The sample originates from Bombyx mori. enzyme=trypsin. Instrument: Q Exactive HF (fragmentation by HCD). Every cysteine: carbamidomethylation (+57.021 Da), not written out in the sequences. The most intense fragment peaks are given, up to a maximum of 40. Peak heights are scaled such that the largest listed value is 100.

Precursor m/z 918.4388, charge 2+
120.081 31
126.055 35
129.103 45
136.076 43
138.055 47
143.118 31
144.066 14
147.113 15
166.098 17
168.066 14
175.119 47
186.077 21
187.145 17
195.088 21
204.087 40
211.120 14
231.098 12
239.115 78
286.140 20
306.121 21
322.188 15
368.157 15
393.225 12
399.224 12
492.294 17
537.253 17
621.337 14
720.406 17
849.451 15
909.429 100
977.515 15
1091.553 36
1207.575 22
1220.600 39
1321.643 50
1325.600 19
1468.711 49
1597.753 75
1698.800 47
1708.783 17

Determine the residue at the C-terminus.
Arginine [R].

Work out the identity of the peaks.
y1 +R = 175.119, y3 +FA = 393.225, y4 +V = 492.294, y5 +E = 621.337, y6 +V = 720.406, y7 +E = 849.451, y8 +Q = 977.515, y9 +N = 1091.553, y10 +E = 1220.600, y11 +T = 1321.643, y12 +F = 1468.711, y13 +E = 1597.753, y14 +T = 1698.800, b2 +HT = 239.115, b3 +E = 368.157, a2 = 211.120, p-H2O++ = 909.429, TE internal = 231.098, immonium F = 120.081

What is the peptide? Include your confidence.
HTEFTENQEVEVFAR (99%)